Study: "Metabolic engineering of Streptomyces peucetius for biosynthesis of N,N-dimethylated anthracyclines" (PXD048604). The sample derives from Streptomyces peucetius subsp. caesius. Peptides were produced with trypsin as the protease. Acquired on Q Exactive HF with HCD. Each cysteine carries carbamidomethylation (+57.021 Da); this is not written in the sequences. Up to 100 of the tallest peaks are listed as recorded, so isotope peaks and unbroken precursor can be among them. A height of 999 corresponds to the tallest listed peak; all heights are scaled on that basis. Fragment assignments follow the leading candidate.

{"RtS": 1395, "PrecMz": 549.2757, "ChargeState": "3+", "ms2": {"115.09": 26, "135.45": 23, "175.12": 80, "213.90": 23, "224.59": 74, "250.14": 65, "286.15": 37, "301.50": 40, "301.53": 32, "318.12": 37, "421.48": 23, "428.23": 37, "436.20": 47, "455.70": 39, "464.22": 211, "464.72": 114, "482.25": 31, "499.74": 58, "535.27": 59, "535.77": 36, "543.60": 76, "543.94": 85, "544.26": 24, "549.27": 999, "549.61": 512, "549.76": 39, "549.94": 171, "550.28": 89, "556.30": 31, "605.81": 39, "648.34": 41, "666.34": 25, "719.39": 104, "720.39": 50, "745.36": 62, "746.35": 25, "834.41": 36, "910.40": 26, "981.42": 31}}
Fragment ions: 175.12 = y1, 436.20 = y3, 648.34 = y5, 719.39 = y6, 834.41 = y7, 745.36 = y13++, 286.15 = b2, 250.14 = b4++, 464.22 = b8++, 499.74 = b9++, 605.81 = b11++, 318.12 = y2-NH3, 482.25 = b4-NH3, 666.34 = b6-NH3, 910.40 = b8-NH3, 455.70 = b8-NH3++, 543.60 = precursor-NH3+++, 549.27 = precursor+++, 464.72 = b8++ M+1, 543.94 = precursor-NH3+++ M+1, 544.26 = precursor-NH3+++ M+2, 549.61 = precursor+++ M+1, 549.94 = precursor+++ M+2, 550.28 = precursor+++ M+3, 720.39 = y6 M+1
First choice: REGRPSEDAVLTCR (near certain)
Modified residues: only the fixed ones | Chemical formula: C65H112N24O24S | Monoisotopic mass: 1644.8002 Da | Explained intensity: 86% | Bonds covered: 8 of 13 | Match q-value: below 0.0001 | Measured neutral mass: 1644.805 Da